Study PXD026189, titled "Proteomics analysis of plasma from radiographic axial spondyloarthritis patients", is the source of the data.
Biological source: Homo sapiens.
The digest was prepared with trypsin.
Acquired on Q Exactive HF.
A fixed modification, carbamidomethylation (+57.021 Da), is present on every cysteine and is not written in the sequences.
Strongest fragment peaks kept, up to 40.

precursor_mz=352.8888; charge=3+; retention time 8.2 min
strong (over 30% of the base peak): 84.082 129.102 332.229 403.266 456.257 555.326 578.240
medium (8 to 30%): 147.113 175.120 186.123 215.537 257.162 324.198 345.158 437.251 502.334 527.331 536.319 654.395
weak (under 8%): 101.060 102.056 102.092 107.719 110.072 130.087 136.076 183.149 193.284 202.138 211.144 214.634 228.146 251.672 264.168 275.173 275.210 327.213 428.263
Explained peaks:
147.113	y1 +K
275.210	y2 +K
332.229	y3 +G
403.266	y4 +A
202.138	y4++
502.334	y5 +V
251.672	y5++
228.146	b2 +AR
327.213	b3 +V
456.257	b4 +Q[+0.9840]
555.326	b5 +V
654.395	b6 +V
129.102	y1-H2O
130.087	y1-NH3
428.263	a4
527.331	a5
186.123	internal GK
257.162	internal AGK
84.082	imm. K-NH3
Peptide call: ARVQ[+0.9840]VVAGKK - very strong
Elemental formula: C46H85N15O13; Calculated mass: 1055.6451 Da; Error: -0.5 ppm; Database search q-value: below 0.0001; Protein match: Kininogen-1 (KNG1, P01042); Precursor neutral mass: 1055.645 Da; Residues the ladder does not order: A1-R2